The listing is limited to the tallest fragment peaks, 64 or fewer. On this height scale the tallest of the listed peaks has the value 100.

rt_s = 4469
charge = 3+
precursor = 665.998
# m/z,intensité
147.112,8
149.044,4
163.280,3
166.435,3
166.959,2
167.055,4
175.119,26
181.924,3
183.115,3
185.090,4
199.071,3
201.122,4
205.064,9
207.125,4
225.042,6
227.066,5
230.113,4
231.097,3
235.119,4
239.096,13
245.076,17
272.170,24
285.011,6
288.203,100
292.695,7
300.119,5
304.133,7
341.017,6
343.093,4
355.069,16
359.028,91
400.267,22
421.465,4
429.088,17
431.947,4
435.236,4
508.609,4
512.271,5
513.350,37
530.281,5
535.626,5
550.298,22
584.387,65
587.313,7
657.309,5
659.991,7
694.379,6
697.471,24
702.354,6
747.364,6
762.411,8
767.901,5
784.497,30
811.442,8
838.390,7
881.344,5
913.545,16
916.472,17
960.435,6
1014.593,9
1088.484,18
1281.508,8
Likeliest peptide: EDMPHGDVTTESLALKPR
Reliability: 0.99
Chemical formula: C84H138N24O30S; Theoretical neutral mass: 1994.9731 Da; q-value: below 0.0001; From protein: Probable nicotinate-nucleotide pyrophosphorylase [carboxylating] (B9G79_05505, A0A1Z3N6E7); Residues: 13-30; Taxon: Bdellovibrio bacteriovorus; Neutral mass: 1994.972 Da; Order taken from the database: E1-D2, M3-P4, H5-V8
Marked peaks: y5 (584.387) | y4 (513.350) | y7 (784.497) | y1 (175.119) | y2 (272.170) | y6 (697.471) | y3 (400.267) | b2 (245.076) | y8 (913.545) | y9 (1014.593) | b12-H2O (1281.508) | y14(2+) (762.411) | y5(2+) (292.695) | parent-H2O(3+) (659.991) | b2-H2O (227.066) | b8 (881.344)

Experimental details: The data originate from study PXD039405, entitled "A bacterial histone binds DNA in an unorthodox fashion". Enzyme used for proteolysis: trypsin. Fragmentation by HCD.